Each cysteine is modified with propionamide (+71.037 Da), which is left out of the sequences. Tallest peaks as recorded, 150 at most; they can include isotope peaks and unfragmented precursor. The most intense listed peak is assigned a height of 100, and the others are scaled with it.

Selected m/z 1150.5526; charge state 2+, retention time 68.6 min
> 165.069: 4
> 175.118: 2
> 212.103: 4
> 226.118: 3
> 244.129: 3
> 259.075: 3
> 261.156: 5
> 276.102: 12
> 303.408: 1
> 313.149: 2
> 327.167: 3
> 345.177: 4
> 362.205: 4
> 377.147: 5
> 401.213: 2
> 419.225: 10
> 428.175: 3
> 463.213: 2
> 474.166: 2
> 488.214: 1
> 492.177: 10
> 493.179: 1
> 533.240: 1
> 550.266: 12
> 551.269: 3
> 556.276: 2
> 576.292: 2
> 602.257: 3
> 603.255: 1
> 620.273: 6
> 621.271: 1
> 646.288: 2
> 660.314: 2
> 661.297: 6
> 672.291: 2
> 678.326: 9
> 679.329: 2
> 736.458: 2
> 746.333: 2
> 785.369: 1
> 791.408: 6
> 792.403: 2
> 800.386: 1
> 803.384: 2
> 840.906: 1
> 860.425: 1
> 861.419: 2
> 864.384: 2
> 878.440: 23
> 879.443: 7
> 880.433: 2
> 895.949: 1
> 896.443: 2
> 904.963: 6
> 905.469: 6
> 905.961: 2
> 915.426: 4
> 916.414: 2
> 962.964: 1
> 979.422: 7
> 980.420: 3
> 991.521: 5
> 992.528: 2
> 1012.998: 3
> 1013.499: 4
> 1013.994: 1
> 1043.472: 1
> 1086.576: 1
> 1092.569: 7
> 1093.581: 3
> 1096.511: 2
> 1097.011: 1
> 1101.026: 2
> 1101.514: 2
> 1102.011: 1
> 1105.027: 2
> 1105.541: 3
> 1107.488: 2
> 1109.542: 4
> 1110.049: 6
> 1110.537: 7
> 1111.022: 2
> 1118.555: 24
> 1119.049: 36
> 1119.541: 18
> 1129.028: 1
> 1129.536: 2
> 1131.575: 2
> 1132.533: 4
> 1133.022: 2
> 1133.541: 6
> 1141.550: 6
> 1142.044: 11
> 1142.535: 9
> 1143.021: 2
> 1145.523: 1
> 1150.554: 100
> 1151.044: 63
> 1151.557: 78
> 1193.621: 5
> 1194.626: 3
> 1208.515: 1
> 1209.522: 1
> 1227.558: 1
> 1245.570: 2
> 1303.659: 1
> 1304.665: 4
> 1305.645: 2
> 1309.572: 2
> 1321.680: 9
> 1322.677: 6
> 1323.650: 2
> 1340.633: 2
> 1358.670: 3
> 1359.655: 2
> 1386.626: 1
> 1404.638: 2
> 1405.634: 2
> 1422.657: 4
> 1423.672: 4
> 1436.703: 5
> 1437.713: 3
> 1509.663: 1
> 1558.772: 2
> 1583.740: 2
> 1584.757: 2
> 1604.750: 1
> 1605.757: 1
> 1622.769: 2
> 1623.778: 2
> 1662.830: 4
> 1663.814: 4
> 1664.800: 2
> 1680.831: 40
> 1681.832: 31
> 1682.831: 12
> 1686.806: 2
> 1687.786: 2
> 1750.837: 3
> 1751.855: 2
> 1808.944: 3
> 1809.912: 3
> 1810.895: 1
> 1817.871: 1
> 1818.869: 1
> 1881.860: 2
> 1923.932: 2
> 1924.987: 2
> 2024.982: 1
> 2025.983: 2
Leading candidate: M[Oxidation]QTDKPFDQTTISLQMGTNK
Assignment confidence: 99%
Error: +3.6 ppm
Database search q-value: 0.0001
Source protein: Calponin-3 (CNN3, Q15417)
Matched peaks: 1150.55 (precursor^2) | 1680.83 (y15) | 1119.05 (precursor-CH4SO^2 M+1) | 1681.83 (y15 M+1) | 1118.56 (precursor-CH4SO^2) | 878.44 (y8) | 1119.54 (precursor-CH4SO^2 M+2) | 550.27 (y5) | 276.10 (b2) | 1682.83 (y15 M+2) | 1142.04 (precursor-NH3^2) | 492.18 (b4) | 419.23 (y4) | 1321.68 (y12) | 678.33 (y6) | 1092.57 (y10) | 979.42 (b8) | 879.44 (y8 M+1) | 791.41 (y7) | 1322.68 (y12 M+1) | 904.96 (y16^2) | 1141.55 (precursor-H2O^2) | 620.27 (b5) | 905.47 (y16^2 M+1) | 661.30 (y6-NH3) | 1193.62 (y11) | 1436.70 (y13) | 377.15 (b3) | 261.16 (y2) | 991.52 (y9) | 1663.81 (y15-NH3) | 1422.66 (b12) | 1423.67 (b12 M+1) | 1304.67 (y12-NH3) | 345.18 (y3-NH3) | 1013.50 (y18^2 M+1) | 212.10 (b2-CH4SO) | 915.43 (b8-CH4SO) | 362.21 (y3) | 1662.83 (y15-H2O) | 980.42 (b8 M+1) | 259.08 (b2-NH3) | 1194.63 (y11 M+1) | 1093.58 (y10 M+1) | 1013.00 (y18^2) | 602.26 (b5-H2O) | 428.18 (b4-CH4SO) | 1808.94 (y16) | 1750.84 (b15) | 244.13 (y2-NH3) | 1437.71 (y13 M+1) | 551.27 (y5 M+1) | 679.33 (y6 M+1) | 1622.77 (b14) | 1623.78 (b14 M+1) | 660.31 (y6-H2O) | 992.53 (y9 M+1) | 861.42 (y8-NH3) | 1751.86 (b15 M+1) | 474.17 (b4-H2O) | 556.28 (b5-CH4SO) | 646.29 (b11-H2O^2) | 2025.98 (y18 M+1) | 803.38 (b14-NH3^2) | 401.21 (y4-H2O) | 864.38 (b7) | 746.33 (b13-H2O^2) | 896.44 (y16-NH3^2) | 1107.49 (b9) | 1923.93 (y17) | 1405.63 (b12-NH3) | 1558.77 (b14-CH4SO) | 1881.86 (b16) | 1404.64 (b12-H2O) | 313.15 (b3-CH4SO) | 1309.57 (b11) | 1245.57 (b11-CH4SO) | 840.91 (y15^2) | 1013.99 (y18^2 M+2) | 1208.52 (b10) | 493.18 (b4 M+1) | 1509.66 (b13) | 1605.76 (b14-NH3) | 621.27 (b5 M+1) | 603.26 (b5-H2O M+1) | 2024.98 (y18) | 1303.66 (y12-H2O) | 488.21 (int(PFDQ)) | 1604.75 (b14-H2O) | 895.95 (y16-H2O^2) | 533.24 (y5-NH3) | 860.43 (y8-H2O) | 1817.87 (b16-CH4SO) | 1209.52 (b10 M+1) | 1818.87 (b16-CH4SO M+1)

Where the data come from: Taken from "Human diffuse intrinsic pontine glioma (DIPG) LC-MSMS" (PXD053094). The sample comes from Homo sapiens. The sample: material: anti-Flag immunoprecipitate from whole-cell lysate; extract: Flag affinity pull-down, SDS-PAGE gel bands. The digest was prepared with trypsin. Acquisition: HCD on Q Exactive HF.